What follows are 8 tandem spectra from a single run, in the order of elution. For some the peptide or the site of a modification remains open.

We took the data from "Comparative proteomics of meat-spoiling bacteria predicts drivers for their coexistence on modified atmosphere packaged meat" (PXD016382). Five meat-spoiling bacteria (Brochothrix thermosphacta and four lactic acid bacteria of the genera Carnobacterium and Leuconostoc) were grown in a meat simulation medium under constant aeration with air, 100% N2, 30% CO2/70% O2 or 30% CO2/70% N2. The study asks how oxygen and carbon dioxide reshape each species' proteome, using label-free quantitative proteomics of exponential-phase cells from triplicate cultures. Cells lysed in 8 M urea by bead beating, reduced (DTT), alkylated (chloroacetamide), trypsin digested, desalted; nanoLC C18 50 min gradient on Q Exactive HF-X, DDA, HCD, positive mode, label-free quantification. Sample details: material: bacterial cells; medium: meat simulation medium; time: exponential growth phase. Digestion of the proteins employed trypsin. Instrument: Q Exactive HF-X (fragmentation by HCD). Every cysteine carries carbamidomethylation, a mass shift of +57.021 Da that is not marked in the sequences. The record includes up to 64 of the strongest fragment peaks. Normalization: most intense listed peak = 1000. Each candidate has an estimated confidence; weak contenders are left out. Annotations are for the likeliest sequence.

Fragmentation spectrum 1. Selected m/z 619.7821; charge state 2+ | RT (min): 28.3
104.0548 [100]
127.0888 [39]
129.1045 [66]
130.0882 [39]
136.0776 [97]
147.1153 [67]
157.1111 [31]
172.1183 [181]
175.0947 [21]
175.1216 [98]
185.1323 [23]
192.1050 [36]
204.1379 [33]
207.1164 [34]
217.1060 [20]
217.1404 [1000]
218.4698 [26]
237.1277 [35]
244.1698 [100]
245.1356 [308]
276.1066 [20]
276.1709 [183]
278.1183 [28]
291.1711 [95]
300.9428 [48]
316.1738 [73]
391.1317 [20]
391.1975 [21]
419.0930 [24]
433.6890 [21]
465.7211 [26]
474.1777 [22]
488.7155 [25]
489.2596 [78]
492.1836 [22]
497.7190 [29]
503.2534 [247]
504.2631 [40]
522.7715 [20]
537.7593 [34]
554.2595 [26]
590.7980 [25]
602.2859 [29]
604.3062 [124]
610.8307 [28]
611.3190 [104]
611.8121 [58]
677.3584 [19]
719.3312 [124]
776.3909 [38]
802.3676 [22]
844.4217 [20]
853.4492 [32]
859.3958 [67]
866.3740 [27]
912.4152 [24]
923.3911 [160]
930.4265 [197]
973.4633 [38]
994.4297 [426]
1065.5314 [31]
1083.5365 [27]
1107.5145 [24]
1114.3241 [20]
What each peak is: 147.1153 (y(1) +K); 204.1379 (y(2) +G); 291.1711 (y(3) +S); 503.2534 (y(5) +PD); 604.3062 (y(6) +T); 719.3312 (y(7) +D); 866.3740 (y(8) +M[Oxidation]); 433.6890 (y(8)(2+)); 923.3911 (y(9) +G); 994.4297 (y(10) +A); 497.7190 (y(10)(2+)); 1107.5145 (y(11) +I); 554.2595 (y(11)(2+)); 245.1356 (b(2) +MI); 316.1738 (b(3) +A); 129.1045 (y(1)-18); 130.0882 (y(1)-17); 802.3676 (y(8)-64); 859.3958 (y(9)-64); 930.4265 (y(10)-64); 465.7211 (y(10)-64(2+)); 488.7155 (y(10)-18(2+)); 217.1404 (a(2)); 185.1323 (internal-IA); 276.1066 (internal-AGM[Oxidation]); 391.1317 (internal-AGM[Oxidation]D); 104.0548 (immonium M)
Putative peptide: MIAGM[Oxidation]DTPDSGK
Match confidence: secure, 99%
Molecular formula: C49H83N13O20S2; Error: +14.3 ppm; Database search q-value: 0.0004; Measured neutral mass: 1237.550 Da; Order not fixed by the main ion series: P8-D9

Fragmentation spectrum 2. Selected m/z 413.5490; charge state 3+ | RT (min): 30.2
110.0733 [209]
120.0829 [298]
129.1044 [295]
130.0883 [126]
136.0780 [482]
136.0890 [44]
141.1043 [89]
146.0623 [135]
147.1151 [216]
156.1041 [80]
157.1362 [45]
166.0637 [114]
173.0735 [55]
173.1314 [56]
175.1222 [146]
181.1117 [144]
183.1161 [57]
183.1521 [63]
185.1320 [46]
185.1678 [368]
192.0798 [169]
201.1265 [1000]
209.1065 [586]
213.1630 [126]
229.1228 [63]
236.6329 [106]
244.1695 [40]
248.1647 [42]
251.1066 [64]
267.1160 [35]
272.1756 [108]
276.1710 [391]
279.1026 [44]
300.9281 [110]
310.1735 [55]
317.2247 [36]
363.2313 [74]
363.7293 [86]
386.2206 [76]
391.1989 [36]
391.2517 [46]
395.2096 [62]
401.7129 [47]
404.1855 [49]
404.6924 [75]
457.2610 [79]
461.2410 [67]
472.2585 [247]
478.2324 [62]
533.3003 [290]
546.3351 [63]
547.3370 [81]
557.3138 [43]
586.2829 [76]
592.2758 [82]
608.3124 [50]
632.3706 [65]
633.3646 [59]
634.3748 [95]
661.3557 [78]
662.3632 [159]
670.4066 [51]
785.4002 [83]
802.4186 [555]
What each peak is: 175.1222 (y(1) +R); 276.1710 (y(2) +T); 391.1989 (y(3) +D); 478.2324 (y(4) +S); 592.2758 (y(5) +N); 802.4186 (y(7) +PI); 401.7129 (y(7)(2+)); 229.1228 (b(2) +DI); 785.4002 (y(7)-17); 461.2410 (y(8)-18(2+)); 201.1265 (a(2)); 110.0733 (immonium H)
Putative peptide: DIAHPINSDTR
Match confidence: secure, 99%
Molecular formula: C51H83N17O19; Error: +16.2 ppm; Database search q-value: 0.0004; Measured neutral mass: 1237.625 Da; Order not fixed by the main ion series: D1-I2, A3-H4, P5-I6

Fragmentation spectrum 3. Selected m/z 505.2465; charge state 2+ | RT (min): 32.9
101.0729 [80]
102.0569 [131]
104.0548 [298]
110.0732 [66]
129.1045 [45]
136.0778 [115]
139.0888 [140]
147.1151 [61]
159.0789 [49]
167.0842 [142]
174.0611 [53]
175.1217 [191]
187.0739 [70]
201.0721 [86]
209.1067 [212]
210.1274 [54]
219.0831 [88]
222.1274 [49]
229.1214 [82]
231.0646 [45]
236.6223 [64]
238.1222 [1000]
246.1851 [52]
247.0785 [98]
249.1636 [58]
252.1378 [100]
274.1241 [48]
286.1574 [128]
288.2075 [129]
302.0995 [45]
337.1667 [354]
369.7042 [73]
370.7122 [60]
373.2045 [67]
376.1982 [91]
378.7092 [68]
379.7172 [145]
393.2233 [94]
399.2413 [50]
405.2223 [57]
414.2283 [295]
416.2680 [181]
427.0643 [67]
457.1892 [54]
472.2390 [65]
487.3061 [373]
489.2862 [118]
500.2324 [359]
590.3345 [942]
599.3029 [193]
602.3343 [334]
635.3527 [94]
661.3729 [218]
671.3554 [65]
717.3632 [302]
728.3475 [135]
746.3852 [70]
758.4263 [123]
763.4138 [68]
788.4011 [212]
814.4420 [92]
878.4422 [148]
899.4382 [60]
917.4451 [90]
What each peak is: 147.1151 (y(1) +K); 246.1851 (y(2) +V); 393.2233 (y(3) +M[Oxidation]); 635.3527 (y(5) +EI); 763.4138 (y(6) +Q); 878.4422 (y(7) +D); 247.0785 (b(2) +MD); 129.1045 (y(1)-18); 376.1982 (y(3)-17); 489.2862 (y(4)-17); 746.3852 (y(6)-17); 373.2045 (y(6)-18(2+)); 814.4420 (y(7)-64); 219.0831 (a(2)); 101.0729 (immonium Q); 102.0569 (immonium E); 104.0548 (immonium M)
Putative peptide: MDQEIM[Oxidation]VK
Match confidence: probable, 90%
Molecular formula: C41H72N10O15S2; Error: +16.3 ppm; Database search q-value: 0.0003; Measured neutral mass: 1008.478 Da; Order not fixed by the main ion series: E4-I5
Likely interfering peptide: AHQYVEADDAQLR (3+), giving 175.1217 (y(1)); 209.1067 (b(2)); 288.2075 (y(2)); 337.1667 (b(3)); 416.2680 (y(3)); 487.3061 (y(4)); 500.2324 (b(4)); 599.3029 (b(5)); 602.3343 (y(5)); 717.3632 (y(6)); 728.3475 (b(6)); 788.4011 (y(7)); 917.4451 (y(8))

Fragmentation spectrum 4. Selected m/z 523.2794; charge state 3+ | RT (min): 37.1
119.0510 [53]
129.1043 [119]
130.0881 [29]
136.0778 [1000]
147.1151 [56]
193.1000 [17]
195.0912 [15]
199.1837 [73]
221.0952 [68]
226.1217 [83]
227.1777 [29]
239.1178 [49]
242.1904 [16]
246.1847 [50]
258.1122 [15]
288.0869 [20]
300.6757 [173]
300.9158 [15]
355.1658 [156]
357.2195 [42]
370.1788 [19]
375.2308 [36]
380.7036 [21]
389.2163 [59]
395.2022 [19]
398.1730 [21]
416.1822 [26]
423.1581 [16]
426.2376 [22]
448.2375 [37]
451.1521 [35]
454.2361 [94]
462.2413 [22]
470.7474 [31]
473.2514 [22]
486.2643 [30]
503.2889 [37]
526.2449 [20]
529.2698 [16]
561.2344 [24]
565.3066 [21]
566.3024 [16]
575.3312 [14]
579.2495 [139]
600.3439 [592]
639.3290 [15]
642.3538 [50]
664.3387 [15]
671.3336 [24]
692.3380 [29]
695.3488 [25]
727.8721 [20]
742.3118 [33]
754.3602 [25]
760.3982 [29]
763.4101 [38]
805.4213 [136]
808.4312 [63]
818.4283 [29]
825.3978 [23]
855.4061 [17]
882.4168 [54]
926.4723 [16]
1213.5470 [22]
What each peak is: 147.1151 (y(1) +K); 246.1847 (y(2) +V); 375.2308 (y(3) +E); 503.2889 (y(4) +Q); 600.3439 (y(5) +P); 300.6757 (y(5)(2+)); 763.4101 (y(6) +Y); 926.4723 (y(7) +Y); 1213.5470 (y(10) +DGD); 671.3336 (y(11)(2+) +K); 727.8721 (y(12)(2+) +L); 227.1777 (b(2) +IL); 642.3538 (b(6)); 805.4213 (b(7) +Y); 129.1043 (y(1)-18); 130.0881 (y(1)-17); 357.2195 (y(3)-18); 486.2643 (y(4)-17); 199.1837 (a(2)); 226.1217 (internal-PQ); 242.1904 (internal-LK); 258.1122 (internal-QE); 288.0869 (internal-DGD); 355.1658 (internal-PQE); 416.1822 (internal-KDGD); 451.1521 (internal-DGDY); 454.2361 (internal-PQEV); 136.0778 (immonium Y)
Putative peptide: ILKDGDYYPQEVK
Match confidence: secure, 99%
Molecular formula: C72H110N16O23; Error: +14.9 ppm; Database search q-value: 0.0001; Measured neutral mass: 1566.816 Da; Order not fixed by the main ion series: D4-D6
Likely interfering peptide: YGADLMTM[Oxidation]K (2+), giving 221.0952 (b(2)); 395.2022 (y(3)); 526.2449 (y(4)); 639.3290 (y(5)); 754.3602 (y(6)); 825.3978 (y(7)); 882.4168 (y(8))

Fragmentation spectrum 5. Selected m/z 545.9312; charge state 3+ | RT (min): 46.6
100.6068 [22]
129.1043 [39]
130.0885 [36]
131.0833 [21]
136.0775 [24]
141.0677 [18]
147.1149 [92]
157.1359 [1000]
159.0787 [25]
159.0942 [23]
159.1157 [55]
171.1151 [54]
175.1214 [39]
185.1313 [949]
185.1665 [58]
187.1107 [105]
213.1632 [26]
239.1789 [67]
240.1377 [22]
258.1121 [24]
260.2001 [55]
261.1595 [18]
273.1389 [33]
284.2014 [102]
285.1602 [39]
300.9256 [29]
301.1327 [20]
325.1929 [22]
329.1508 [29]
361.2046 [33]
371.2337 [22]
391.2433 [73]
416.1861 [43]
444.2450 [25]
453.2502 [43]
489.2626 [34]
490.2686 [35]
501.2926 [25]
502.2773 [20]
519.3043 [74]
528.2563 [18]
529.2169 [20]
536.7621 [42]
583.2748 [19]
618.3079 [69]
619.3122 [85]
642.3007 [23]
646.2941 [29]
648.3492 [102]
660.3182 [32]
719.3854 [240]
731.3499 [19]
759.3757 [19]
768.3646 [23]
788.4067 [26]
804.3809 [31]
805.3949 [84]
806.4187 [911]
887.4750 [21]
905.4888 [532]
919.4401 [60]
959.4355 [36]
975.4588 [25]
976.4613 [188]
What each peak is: 147.1149 (y(1) +K); 261.1595 (y(2) +N); 131.0833 (y(2)(2+)); 159.0787 (b(2) +GT); 130.0885 (y(1)-17); 141.0677 (b(2)-18); 453.2502 (b(5)-18); 136.0775 (immonium Y)
Putative peptide: GTQALYHYYFMNK
Match confidence: favoured, 65%
Measured neutral mass: 1634.772 Da

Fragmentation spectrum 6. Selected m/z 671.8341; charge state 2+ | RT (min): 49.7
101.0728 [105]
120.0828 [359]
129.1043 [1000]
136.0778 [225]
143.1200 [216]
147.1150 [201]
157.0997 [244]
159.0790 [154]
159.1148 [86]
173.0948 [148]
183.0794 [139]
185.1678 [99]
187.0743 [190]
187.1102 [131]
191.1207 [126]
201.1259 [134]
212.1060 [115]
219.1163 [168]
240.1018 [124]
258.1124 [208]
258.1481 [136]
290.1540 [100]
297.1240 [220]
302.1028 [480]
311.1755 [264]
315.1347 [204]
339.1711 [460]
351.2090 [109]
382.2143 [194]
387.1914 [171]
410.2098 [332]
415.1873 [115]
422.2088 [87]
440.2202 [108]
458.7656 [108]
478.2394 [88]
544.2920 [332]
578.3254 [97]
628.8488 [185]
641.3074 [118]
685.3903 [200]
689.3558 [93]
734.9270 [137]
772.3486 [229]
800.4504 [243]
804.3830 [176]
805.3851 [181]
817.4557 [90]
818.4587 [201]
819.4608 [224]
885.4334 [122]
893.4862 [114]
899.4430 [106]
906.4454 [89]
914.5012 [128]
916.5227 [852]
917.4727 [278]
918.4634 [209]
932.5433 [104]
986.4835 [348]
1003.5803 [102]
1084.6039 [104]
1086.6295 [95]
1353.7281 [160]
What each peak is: 147.1150 (y(1) +K); 478.2394 (y(4) +MAE); 641.3074 (y(5) +Y); 772.3486 (y(6) +M); 885.4334 (y(7) +I); 986.4835 (y(8) +T); 258.1124 (b(3) +EAG); 129.1043 (y(1)-18); 258.1481 (y(2)-18); 183.0794 (b(2)-18); 240.1018 (b(3)-18); 339.1711 (b(4)-18); 440.2202 (b(5)-18); 173.0948 (a(2)); 136.0778 (immonium Y)
Putative peptide: EAGVTIMYMAEK
Match confidence: secure, 99%
Molecular formula: C58H95N13O19S2; Error: +17.0 ppm; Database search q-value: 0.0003; Measured neutral mass: 1341.654 Da; Order not fixed by the main ion series: E1-G3, M9-E11
Likely interfering peptide: DADIMVITAGINQKPGQSR (3+), giving 187.0743 (b(2)); 302.1028 (b(3)); 415.1873 (b(4)); 544.2920 (y(5)); 800.4504 (y(7)); 1084.6039 (y(10))

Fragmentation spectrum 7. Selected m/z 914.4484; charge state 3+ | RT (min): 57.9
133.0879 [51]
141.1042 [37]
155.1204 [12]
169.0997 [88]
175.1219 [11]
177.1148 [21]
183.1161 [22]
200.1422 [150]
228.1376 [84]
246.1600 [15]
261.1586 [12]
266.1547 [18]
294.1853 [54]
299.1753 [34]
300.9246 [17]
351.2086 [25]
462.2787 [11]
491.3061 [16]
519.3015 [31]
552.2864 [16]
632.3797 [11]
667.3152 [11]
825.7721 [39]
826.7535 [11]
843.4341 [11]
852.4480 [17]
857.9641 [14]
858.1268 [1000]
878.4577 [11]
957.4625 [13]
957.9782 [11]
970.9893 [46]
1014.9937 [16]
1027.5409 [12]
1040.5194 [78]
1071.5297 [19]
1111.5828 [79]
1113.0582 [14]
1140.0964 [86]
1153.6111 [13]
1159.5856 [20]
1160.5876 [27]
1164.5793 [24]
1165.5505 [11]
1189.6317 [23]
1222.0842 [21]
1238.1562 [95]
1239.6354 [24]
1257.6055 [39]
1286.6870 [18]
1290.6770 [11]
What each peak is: 261.1586 (y(2) +NK); 552.2864 (y(4) +QY); 667.3152 (y(5) +D); 1040.5194 (y(8) +PYL); 1153.6111 (y(9) +I); 1290.6770 (y(10) +H); 1014.9937 (y(16)(2+)); 1071.5297 (y(17)(2+) +L); 1164.5793 (y(19)(2+) +GE); 1222.0842 (y(20)(2+) +D); 1257.6055 (y(21)(2+) +A); 228.1376 (b(2) +NL); 299.1753 (b(3) +A); 200.1422 (a(2))
Putative peptide: NLADGELDANYFQHIPYLDQYNK
Match confidence: probable, 90%
Molecular formula: C124H177N31O40; Error: +16.9 ppm; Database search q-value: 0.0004; Measured neutral mass: 2740.323 Da; Order not fixed by the main ion series: N1-L2, G5-E6, D8-Q13, P16-L18, Q20-Y21, N22-K23

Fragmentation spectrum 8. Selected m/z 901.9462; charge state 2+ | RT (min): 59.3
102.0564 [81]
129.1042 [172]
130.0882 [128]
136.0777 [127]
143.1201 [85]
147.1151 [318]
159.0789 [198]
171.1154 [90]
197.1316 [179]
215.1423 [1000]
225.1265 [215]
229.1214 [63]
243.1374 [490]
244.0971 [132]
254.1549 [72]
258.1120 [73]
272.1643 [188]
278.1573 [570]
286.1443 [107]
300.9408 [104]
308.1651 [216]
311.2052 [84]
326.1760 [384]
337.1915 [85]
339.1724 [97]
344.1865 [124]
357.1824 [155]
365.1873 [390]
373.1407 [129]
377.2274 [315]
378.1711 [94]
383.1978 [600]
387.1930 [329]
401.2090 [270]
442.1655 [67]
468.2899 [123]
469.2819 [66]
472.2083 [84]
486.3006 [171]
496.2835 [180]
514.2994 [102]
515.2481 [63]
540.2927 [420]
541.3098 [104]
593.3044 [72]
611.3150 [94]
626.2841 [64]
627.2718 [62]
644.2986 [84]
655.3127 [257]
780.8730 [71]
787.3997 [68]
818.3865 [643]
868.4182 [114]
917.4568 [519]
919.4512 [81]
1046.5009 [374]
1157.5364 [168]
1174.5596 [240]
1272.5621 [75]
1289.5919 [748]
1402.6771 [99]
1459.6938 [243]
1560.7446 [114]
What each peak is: 147.1151 (y(1) +K); 278.1573 (y(2) +M); 377.2274 (y(3) +V); 540.2927 (y(4) +Y); 818.3865 (y(6) +YD); 917.4568 (y(7) +V); 1046.5009 (y(8) +E); 1174.5596 (y(9) +Q); 1289.5919 (y(10) +D); 1402.6771 (y(11) +L); 1459.6938 (y(12) +G); 1560.7446 (y(13) +T); 780.8730 (y(13)(2+)); 243.1374 (b(2) +EL); 344.1865 (b(3) +T); 401.2090 (b(4) +G); 514.2994 (b(5) +L); 129.1042 (y(1)-18); 130.0882 (y(1)-17); 1157.5364 (y(9)-17); 1272.5621 (y(10)-17); 225.1265 (b(2)-18); 326.1760 (b(3)-18); 383.1978 (b(4)-18); 496.2835 (b(5)-18); 611.3150 (b(6)-18); 868.4182 (b(8)-18); 102.0564 (a(1)); 215.1423 (a(2)); 486.3006 (a(5)); 143.1201 (internal-GL-28); 159.0789 (internal-TG); 171.1154 (internal-GL); 229.1214 (internal-LD); 244.0971 (internal-DQ); 254.1549 (internal-LTG-18); 258.1120 (internal-QE); 272.1643 (internal-LTG); 286.1443 (internal-GLD); 357.1824 (internal-LDQ); 373.1407 (internal-DQE); 378.1711 (internal-VYD); 387.1930 (internal-TGLD); 442.1655 (internal-YDY); 472.2083 (internal-DQEV); 136.0777 (immonium Y)
Putative peptide: ELTGLDQEVYDYVMK
Match confidence: secure, 99%
Molecular formula: C80H123N17O28S; Error: +18.5 ppm; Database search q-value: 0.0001; Measured neutral mass: 1801.878 Da; Order not fixed by the main ion series: E1-L2, Y10-D11